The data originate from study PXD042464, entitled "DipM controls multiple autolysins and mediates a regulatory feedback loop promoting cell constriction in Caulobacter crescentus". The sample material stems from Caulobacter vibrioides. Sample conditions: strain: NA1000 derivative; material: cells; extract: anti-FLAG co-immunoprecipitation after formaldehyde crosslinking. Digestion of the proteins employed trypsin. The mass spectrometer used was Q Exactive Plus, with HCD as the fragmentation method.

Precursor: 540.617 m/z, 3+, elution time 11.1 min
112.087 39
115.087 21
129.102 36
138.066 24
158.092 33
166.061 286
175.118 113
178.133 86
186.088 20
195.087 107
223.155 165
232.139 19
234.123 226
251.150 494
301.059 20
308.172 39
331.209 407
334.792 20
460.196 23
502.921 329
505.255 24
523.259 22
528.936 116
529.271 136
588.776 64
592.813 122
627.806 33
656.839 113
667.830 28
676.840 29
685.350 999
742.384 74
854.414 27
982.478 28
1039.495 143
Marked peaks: 112.087: immonium R-NH3, 158.092: y1-NH3+, 175.118: y1+, 186.088: internal GQ, 195.087: internal HG, 223.155: a2+, 232.139: y2+, 251.150: b2+, 308.172: b3+, 331.209: y3+, 502.921: y16+++, 592.813: y13++, 656.839: y14++, 676.840: y15-NH3++, 742.384: y8+
Possible sequences:
- LHGQGTAGRGPAADVGR, probability 90%
- LHGQGTAGRPGAADVGR, probability 10%
These differ by one swap of neighbours.
Molecular formula: C66H110N26O22
Calculated monoisotopic mass: 1618.8288 Da
Matched intensity: 47%
Backbone bonds with an ion: 8 of 16
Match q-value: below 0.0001
Protein: Holdfast synthesis protein HfsA (hfsA, A0A0H3CCB5)
Protein's organism: Caulobacter vibrioides
Precursor neutral mass: 1618.829 Da
Order not fixed by the main ion series: G5-R9, G10-D14